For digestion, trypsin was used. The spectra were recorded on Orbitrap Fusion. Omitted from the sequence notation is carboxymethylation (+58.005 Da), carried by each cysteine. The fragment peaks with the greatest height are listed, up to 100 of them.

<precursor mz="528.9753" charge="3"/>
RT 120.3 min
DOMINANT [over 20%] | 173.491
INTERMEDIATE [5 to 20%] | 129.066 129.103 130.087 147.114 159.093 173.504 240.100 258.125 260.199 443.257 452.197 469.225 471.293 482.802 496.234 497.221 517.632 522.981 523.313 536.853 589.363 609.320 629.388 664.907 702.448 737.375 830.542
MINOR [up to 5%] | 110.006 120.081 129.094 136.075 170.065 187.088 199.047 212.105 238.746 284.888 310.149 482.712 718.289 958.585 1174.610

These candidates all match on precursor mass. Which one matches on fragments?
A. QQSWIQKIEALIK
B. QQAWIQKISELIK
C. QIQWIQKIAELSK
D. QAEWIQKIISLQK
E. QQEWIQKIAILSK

The peptide is QQAWIQKISELIK (B).

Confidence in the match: firm, 99%
Peak annotations: 147.114 [y1]; 260.199 [y2]; 589.363 [y5]; 702.448 [y6]; 830.542 [y7]; 629.388 [y10++]; 664.907 [y11++]; 129.103 [y1-H2O]; 130.087 [y1-NH3]; 471.293 [y8-NH3++]; 240.100 [b2-NH3]; 496.234 [b4-H2O]; 497.221 [b4-NH3]; 609.320 [b5-H2O]; 737.375 [b6-H2O]; 522.981 [p-H2O+++]; 258.125 [int. AW]; 443.257 [int. ISEL]; 159.093 [imm W]; 523.313 [p-H2O+++ iso1]